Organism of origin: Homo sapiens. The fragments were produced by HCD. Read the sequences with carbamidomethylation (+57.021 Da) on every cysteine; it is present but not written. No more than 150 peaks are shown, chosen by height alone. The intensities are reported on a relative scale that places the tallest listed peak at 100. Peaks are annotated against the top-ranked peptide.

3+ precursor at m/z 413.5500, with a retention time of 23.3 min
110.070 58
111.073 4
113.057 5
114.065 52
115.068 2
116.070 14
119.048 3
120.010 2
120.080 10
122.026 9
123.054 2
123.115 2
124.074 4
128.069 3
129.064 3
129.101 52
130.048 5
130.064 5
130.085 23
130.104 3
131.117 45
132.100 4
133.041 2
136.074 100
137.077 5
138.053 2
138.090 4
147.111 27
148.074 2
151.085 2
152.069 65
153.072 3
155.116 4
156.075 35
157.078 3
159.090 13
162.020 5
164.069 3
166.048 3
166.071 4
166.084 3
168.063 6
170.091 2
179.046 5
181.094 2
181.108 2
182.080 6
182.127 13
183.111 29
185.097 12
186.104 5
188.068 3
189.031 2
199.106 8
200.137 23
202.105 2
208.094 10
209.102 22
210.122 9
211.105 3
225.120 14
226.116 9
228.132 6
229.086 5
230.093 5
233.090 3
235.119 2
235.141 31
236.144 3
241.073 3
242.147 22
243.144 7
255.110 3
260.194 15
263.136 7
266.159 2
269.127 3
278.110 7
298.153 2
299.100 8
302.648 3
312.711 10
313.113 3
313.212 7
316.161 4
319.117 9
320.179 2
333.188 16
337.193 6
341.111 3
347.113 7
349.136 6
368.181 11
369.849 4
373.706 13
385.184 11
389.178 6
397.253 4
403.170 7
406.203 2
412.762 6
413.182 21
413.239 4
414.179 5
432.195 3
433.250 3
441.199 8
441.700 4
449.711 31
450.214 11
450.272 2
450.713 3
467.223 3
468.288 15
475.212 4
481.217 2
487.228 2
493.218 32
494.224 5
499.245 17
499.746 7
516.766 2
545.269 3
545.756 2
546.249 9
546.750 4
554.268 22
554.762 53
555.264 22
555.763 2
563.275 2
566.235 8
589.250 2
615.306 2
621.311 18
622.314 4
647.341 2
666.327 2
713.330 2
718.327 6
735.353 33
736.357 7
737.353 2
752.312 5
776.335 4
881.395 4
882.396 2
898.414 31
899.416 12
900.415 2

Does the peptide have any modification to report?
No modification to report.

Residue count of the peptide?
Peptide length = 9 residues.

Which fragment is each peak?
  147.111 y1
  333.188 y2
  493.218 y3
  621.311 y4
  735.353 y5
  368.181 y5(2+)
  898.414 y6
  449.711 y6(2+)
  499.245 y7(2+)
  563.275 y8(2+)
  242.147 b2
  373.706 b6(2+)
  129.101 y1-18
  130.085 y1-17
  316.161 y2-17
  302.648 y4-17(2+)
  718.327 y5-17
  881.395 y6-17
  441.199 y6-17(2+)
  554.762 y8-17(2+)
  225.120 b2-17
  403.170 int. NKC
  406.203 int. YNK
  566.235 int. YNKC
  589.250 int. NKCW
  133.041 C(cam) immonium
  136.074 Y immonium
  159.090 W immonium
  137.077 Y immonium 13C
  441.700 y6-17(2+) 13C
  450.214 y6(2+) 13C
  450.713 y6(2+) 13C2
  494.224 y3 13C
  499.746 y7(2+) 13C
  555.264 y8-17(2+) 13C
  555.763 y8-17(2+) 13C2
  622.314 y4 13C
  736.357 y5 13C
  882.396 y6-17 13C
  899.416 y6 13C
  900.415 y6 13C2

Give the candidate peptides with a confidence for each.
1) LQVYNKCWK (confidence 99%)

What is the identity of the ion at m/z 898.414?
The ion at m/z 898.414 is y6, corresponding to the last 6 residues (YNKCWK), charge 1+.

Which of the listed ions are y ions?
y1, y2, y3, y4, y5, y6, y7 and y8.

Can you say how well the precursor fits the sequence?
Calculated m/z 413.5499 implies an error of +0.3 ppm.